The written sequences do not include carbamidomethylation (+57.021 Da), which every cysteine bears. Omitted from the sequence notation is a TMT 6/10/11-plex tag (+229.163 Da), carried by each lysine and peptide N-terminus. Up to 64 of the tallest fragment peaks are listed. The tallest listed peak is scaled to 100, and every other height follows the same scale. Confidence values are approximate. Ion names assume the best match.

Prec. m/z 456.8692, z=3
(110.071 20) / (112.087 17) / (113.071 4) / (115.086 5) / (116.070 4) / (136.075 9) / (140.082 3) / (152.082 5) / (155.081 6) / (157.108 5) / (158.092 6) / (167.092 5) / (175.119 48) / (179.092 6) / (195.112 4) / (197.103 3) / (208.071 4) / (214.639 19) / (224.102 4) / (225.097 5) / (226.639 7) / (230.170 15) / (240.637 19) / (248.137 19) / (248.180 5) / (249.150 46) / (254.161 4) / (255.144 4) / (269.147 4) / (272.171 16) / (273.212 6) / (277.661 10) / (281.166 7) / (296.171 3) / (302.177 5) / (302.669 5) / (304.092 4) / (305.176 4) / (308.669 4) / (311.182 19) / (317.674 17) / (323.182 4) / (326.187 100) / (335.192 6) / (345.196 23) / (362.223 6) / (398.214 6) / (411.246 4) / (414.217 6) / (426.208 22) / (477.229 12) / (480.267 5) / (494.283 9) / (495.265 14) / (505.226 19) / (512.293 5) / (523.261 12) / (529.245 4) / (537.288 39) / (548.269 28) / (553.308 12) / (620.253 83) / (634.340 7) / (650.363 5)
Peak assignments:
m/z 175.119: y1
m/z 214.639: y3 2+
m/z 345.196: b1
m/z 505.226: b2
m/z 620.253: b3
m/z 157.108: y1-H2O
m/z 158.092: y1-NH3
m/z 411.246: y3-NH3
m/z 249.150: y4-H3PO4 2+
m/z 277.661: y5-H3PO4 2+
m/z 326.187: y6-H3PO4 2+
m/z 477.229: a2
m/z 155.081: PG internal
m/z 254.161: PR internal
m/z 112.087: R-NH3 immonium
m/z 230.170: whole tag
Putative IDs: {"DCDPGS(ph)PRR": "98%"}
Mass error: +0.1 ppm
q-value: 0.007
Protein match: Vigilin (HDLBP, Q00341)
Measured neutral mass: 1367.586 Da

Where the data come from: The sample was prepared from Homo sapiens. Experimental condition: material: biliary tract cancer cells; strain: KKU-100; time: 15 min; extract: Fe(III)-IMAC phosphopeptide enrichment. Protein digestion was performed with trypsin. What were the spectra measured on? Q Exactive.